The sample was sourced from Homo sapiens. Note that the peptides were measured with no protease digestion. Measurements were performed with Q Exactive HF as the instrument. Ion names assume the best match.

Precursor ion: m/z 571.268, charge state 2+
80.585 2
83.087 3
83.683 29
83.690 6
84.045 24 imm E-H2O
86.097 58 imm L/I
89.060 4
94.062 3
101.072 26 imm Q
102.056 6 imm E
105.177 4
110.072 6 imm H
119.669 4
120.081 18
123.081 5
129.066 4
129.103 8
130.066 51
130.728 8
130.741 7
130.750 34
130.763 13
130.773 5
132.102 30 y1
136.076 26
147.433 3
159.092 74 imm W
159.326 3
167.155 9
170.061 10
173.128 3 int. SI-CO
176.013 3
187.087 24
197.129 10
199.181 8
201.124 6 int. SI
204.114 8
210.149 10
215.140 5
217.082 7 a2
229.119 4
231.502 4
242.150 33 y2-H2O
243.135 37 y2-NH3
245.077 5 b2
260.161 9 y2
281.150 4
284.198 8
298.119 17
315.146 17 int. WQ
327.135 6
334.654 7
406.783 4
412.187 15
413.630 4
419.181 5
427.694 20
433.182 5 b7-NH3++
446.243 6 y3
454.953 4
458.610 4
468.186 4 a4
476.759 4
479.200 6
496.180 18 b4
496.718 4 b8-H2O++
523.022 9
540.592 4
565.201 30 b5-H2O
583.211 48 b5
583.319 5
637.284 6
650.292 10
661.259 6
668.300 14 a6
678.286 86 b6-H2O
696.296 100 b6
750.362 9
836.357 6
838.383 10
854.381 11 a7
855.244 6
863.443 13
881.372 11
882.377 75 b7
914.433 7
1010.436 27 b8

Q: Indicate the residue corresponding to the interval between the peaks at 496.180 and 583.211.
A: The residue mass of serine (S) is 87.032, which matches the gap of 87.031.

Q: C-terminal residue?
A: Leucine or isoleucine [L/I].

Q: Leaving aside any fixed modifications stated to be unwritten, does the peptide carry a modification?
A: No reportable modification.

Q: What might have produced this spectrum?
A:
- DENHSIWQL (prob. 99%)

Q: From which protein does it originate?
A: Lysine-specific demethylase 5C (KDM5C, P41229), residues 1414 to 1422; number of other genes with the same peptide: 1.

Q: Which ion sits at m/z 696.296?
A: You are looking at b6 at m/z 696.296, which corresponds to the first 6 residues (DENHSI), charge 1+.

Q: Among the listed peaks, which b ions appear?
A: b2, b4, b5, b6, b7 and b8.